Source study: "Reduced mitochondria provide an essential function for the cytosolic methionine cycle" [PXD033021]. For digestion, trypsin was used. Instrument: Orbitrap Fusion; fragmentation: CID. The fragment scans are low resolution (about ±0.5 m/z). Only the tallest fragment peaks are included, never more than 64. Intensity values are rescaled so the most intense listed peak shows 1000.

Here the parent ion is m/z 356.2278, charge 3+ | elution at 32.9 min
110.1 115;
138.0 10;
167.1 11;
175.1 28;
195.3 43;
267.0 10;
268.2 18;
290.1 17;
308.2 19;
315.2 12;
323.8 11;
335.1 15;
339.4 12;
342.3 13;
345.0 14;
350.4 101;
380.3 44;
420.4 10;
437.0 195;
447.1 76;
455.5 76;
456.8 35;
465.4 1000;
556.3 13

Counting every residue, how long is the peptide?
Length: 7 residues.

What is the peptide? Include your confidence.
{"HGLLNK[+229.1629]R": 0.99}

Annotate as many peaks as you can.
y1 (175.1); y4^2 (380.3); y5^2 (437.0); y6^2 (465.4); b2 (195.3); b6^2 (447.1); prec-H2O^3 (350.4); Imm-H (110.1)